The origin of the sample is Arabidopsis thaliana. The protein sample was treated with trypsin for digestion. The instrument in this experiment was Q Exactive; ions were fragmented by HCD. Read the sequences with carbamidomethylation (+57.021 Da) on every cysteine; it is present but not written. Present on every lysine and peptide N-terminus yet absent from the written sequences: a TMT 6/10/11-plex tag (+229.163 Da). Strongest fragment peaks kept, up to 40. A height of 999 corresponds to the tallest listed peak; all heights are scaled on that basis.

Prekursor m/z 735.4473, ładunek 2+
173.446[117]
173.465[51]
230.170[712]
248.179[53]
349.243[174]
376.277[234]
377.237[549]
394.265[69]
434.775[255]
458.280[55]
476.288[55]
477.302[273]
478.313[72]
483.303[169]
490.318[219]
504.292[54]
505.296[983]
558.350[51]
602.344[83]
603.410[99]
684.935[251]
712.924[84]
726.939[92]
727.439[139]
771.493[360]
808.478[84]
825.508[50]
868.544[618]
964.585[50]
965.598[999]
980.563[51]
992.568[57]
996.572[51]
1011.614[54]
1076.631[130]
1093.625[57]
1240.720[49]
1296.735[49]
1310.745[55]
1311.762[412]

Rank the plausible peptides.
FQPPPAINK
ID confidence: 99%
Could also be: -

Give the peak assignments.
m/z 376.277: y1
m/z 490.318: y2
m/z 603.410: y3
m/z 771.493: y5
m/z 868.544: y6
m/z 434.775: y6++
m/z 965.598: y7
m/z 483.303: y7++
m/z 377.237: b1
m/z 505.296: b2
m/z 602.344: b3
m/z 980.563: b7
m/z 1076.631: y8-NH3
m/z 349.243: a1
m/z 477.302: a2
m/z 726.939: precursor-NH3++
m/z 476.288: int(PPPAI)
m/z 230.170: intact tag
m/z 727.439: precursor-NH3++ isotope

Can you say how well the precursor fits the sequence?
Theoretical m/z 735.4477; mass error -0.5 ppm.

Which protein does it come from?
Eukaryotic translation initiation factor isoform 4G-2 (EIF(ISO)4G2, O82233), residues 503 to 511; number of other genes with the same peptide: 2.

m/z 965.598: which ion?
Ion y7 is the peak at m/z 965.598: the last 7 residues (PPPAINK), charge 1+.